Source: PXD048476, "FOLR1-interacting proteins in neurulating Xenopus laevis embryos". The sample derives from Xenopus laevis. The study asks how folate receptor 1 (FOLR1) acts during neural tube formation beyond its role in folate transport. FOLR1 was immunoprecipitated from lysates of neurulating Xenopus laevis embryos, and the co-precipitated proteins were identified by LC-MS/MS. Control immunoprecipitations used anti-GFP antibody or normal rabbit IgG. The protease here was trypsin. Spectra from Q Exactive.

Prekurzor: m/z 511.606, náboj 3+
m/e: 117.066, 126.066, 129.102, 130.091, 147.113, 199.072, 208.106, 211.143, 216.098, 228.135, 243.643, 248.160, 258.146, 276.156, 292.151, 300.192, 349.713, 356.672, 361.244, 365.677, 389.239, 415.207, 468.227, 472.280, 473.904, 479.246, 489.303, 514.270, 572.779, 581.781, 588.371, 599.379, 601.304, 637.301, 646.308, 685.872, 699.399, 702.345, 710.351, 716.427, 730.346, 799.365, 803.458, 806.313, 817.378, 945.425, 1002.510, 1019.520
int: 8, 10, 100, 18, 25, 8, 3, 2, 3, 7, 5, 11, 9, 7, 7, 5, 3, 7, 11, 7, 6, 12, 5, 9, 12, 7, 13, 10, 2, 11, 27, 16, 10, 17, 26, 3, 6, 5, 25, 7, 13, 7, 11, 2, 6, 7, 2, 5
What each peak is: 117.07: a1, 129.10: y1-H2O, 147.11: y1, 208.11: b3++, 216.10: int. SQ, 228.14: int. QV, 248.16: y2, 292.15: b5-H2O++, 349.71: y6-H2O++, 356.67: b6-H2O++, 361.24: y3, 365.68: b6++, 415.21: b3, 472.28: y4-NH3, 489.30: y4, 514.27: b4, 588.37: y5, 601.30: b5, 685.87: y12-H2O++, 699.40: y6-NH3, 716.43: y6, 730.35: b6, 799.37: b7-H2O, 803.46: y7, 817.38: b7, 945.43: b8, 1002.51: y9-NH3
Peptide: (cam)-SNRVSESQVQLTK (favoured)
Neutral mass: 1531.796 Da